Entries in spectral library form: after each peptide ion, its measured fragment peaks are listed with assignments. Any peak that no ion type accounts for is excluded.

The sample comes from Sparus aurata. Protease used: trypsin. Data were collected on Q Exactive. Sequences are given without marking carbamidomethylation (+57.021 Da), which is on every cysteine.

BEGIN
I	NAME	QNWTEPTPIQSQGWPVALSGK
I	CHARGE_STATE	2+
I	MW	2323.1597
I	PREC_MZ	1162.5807
m/z	rel. int.	assignment
199.107	9	PT internal
204.133	11	y2
226.081	9	b2-17
243.107	25	b2
291.165	39	y3
339.201	13	PIQ internal
404.248	18	y4
412.160	11	b3-17
429.187	19	b3
475.286	33	y5
512.222	11	b4-18
513.208	9	b4-17
641.263	23	b5-18
659.278	11	b5
671.405	100	y7
734.395	11	y14^2
833.447	10	y16^2
914.505	24	y9
1129.595	16	y11
1257.655	13	y12
1467.788	40	y14
1665.889	62	y16
END
Reliability: 90%

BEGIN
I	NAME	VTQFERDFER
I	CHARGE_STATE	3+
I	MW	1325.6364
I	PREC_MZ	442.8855
m/z	rel. int.	assignment
101.071	23	Q immonium
102.055	10	E immonium
120.080	35	F immonium
173.127	100	a2
175.118	52	y1
201.122	27	b2
451.227	18	y3
499.735	24	y7^2
554.759	10	y8-18^2
555.254	21	y8-17^2
563.764	41	y8^2
614.287	93	y9^2
END
Reliability: 99%

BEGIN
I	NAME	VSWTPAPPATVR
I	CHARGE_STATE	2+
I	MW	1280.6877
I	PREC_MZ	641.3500
m/z	rel. int.	assignment
159.091	45	W immonium
169.096	14	b2-18
175.118	10	y1
187.107	8	b2
260.138	5	WT-28 internal
274.117	6	SW internal
288.133	6	WT internal
320.691	26	y6^2
355.175	14	b3-18
404.735	6	y8^2
456.222	6	b4-18
474.233	5	b4
543.323	5	y5
623.347	5	y6-17
711.411	7	y7
808.463	100	y8
909.515	11	y9
END
Reliability: 99%

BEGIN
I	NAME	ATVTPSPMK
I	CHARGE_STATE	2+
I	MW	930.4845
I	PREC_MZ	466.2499
m/z	rel. int.	assignment
70.066	38	P immonium
72.081	100	V immonium
74.060	20	T immonium
84.081	15	K-17 immonium
129.102	17	y1-18
130.086	8	y1-17
145.097	51	a2
147.112	19	y1
155.081	17	b2-18
173.091	43	b2
173.128	39	TV-28 internal
183.112	7	TV-18 internal
185.091	5	PS internal
201.105	5	PM-28 internal
201.123	36	TV internal
229.100	7	PM internal
254.149	30	b3-18
280.148	12	y5^2
373.207	6	b4
375.204	56	y3
462.236	14	y4
541.278	8	y5-18
559.289	64	y5
660.335	44	y6
759.403	23	y7
END
Reliability: 99%